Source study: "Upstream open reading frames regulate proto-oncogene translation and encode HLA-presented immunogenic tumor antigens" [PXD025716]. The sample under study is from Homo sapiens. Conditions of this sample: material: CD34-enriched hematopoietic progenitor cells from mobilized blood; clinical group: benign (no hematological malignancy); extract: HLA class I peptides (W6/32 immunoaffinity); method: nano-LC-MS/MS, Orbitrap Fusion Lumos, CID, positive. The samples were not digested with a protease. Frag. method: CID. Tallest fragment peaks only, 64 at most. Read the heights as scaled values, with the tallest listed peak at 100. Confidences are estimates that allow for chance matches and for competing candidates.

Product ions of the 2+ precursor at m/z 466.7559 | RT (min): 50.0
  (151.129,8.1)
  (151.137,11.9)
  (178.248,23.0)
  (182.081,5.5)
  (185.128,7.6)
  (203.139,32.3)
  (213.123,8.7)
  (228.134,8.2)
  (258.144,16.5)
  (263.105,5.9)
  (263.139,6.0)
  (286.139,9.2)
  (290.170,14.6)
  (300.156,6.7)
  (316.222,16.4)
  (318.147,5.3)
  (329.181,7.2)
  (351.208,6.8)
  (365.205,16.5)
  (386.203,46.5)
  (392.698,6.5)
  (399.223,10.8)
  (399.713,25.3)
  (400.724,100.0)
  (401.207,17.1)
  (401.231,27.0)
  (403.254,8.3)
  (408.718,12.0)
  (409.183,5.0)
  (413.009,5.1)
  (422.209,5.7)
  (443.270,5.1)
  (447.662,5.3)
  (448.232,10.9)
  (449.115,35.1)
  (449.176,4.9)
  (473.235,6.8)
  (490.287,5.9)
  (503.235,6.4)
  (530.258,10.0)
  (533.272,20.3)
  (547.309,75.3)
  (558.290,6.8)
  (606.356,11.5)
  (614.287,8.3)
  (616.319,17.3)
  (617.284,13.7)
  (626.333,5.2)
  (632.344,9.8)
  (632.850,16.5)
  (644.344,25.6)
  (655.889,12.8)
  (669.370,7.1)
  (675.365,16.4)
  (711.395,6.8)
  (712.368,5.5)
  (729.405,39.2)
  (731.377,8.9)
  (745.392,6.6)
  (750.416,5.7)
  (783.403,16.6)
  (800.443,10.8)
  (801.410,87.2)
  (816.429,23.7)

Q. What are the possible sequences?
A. SAVQSGSLAL [secure]

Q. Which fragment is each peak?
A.
- y2-H2O, 185.128
- y2, 203.139
- b3, 258.144
- y3, 316.222
- internal-GSLA, 329.181
- b4, 386.203
- y4, 403.254
- b5, 473.235
- b6, 530.258
- y6, 547.309
- b7, 617.284
- y7, 675.365
- b8-H2O, 712.368
- b9-H2O, 783.403
- b9, 801.410
Probable co-eluting peptide: DHIHIIAL [z=2] - b4 503.235, b5 616.319, b6 729.405, b7 800.443